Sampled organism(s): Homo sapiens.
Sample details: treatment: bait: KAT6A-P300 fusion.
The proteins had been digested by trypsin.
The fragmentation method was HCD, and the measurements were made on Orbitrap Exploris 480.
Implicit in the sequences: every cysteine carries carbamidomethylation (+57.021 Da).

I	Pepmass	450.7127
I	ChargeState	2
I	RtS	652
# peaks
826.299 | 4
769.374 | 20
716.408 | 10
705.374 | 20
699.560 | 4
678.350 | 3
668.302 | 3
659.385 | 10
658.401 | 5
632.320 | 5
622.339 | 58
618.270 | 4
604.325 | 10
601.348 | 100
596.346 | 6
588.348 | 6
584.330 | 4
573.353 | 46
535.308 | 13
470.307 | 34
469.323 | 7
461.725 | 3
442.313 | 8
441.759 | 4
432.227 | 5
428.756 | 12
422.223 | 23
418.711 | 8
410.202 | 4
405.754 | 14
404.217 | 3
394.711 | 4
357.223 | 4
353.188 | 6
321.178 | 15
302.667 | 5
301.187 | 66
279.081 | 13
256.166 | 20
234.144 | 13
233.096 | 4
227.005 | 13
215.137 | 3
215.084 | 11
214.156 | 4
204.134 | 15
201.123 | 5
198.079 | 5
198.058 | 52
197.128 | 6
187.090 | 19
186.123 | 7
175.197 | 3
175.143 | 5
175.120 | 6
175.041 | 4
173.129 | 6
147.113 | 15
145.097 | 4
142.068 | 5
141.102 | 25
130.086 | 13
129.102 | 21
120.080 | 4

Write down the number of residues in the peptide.
The peptide has 8 residues.

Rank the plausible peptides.
1) MM(ox)SLTSSK | 0.95

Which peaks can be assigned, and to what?
622.339 = y6, 422.223 = y4, 129.102 = y1-H2O, 705.374 = y7-CH4SO, 769.374 = y7, 321.178 = y3, 147.113 = y1, 234.144 = y2, 130.086 = y1-NH3, 279.081 = b2, 535.308 = y5, 215.084 = b2-CH4SO, 604.325 = y6-H2O, 418.711 = parent-CH4SO²⁺, 302.667 = y6-H2O²⁺, 404.217 = y4-H2O

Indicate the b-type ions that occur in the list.
b2.

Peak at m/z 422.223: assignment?
At m/z 422.223: y4, corresponding to the last 4 residues (TSSK), charge 1+.